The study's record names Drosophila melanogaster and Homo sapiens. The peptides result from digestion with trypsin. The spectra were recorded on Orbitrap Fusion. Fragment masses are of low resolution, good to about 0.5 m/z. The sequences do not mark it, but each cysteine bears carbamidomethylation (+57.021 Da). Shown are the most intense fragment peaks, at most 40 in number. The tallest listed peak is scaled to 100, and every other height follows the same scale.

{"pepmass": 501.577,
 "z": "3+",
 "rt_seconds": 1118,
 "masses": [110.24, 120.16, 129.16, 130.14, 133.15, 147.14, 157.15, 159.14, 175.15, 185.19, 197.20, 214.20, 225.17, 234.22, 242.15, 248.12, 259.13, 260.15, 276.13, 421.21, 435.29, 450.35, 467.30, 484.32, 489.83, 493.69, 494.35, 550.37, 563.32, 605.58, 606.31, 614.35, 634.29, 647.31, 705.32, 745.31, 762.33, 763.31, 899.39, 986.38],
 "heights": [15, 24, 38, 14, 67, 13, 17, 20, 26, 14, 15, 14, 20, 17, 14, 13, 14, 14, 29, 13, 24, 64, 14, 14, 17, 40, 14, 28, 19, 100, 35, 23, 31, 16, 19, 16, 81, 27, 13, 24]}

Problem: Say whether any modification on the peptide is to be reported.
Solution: No, none to report.

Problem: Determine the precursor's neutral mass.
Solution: Result 1501.709 Da; calc: (m/z − 1.00728) × 3.

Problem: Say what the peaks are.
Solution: 175.15 y1 +R, 563.32 y4 +QFL, 634.29 y5 +A, 705.32 y6 +A, 762.33 y7 +G, 899.39 y8 +H, 450.35 y8(2+), 986.38 y9 +S, 493.69 y9(2+), 550.37 y10(2+) +I, 614.35 y11(2+) +Q, 276.13 b2 +DC, 157.15 y1-H2O, 745.31 y7-NH3, 248.12 a2, 435.29 y3 or b8(2+), 110.24 Imm-H, 120.16 Imm-F, 763.31 y7+i

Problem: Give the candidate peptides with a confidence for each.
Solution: DCQISHGAAQFLR
Estimated confidence: 0.99

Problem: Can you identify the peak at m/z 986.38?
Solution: The annotation at m/z 986.38 is y9, which stands for the last 9 residues (SHGAAQFLR), charge 1+.

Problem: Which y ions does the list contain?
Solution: y1, y4, y5, y6, y7, y8, y9, y10 and y11.

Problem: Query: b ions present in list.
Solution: b2.

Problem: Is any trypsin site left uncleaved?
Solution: Missed sites: 0.